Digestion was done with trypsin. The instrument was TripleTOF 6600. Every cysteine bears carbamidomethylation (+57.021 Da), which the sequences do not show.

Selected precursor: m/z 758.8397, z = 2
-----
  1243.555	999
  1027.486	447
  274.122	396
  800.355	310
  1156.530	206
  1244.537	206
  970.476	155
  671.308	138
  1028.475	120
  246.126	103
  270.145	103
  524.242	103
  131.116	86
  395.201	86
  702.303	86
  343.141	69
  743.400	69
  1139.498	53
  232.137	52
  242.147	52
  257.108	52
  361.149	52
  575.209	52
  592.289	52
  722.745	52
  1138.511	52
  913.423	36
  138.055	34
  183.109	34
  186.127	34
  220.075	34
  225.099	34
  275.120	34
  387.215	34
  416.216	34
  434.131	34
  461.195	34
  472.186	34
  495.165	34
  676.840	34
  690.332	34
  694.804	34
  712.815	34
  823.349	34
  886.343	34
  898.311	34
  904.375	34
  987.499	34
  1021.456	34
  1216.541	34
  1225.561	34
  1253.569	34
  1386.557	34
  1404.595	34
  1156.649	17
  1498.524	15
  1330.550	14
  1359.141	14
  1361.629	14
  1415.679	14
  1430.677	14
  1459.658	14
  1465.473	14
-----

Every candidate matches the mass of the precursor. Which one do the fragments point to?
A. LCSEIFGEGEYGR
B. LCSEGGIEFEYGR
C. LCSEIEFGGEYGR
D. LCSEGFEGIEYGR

B
Matched b and y ions by option: 9 for A, 12 for B, 9 for C and 10 for D.

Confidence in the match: confident
Peaks accounted for:
  232.137 y2
  246.126 a2
  274.122 b2
  343.141 b3-H2O
  361.149 b3
  395.201 y3
  434.131 int CSEG
  472.186 b4-H2O
  524.242 y4
  671.308 y5
  702.303 y12++
  800.355 y6
  970.476 y8
  1027.486 y9
  1138.511 y10-H2O
  1139.498 y10-NH3
  1156.530 y10
  1225.561 y11-H2O
  1243.555 y11
  1386.557 y12-NH3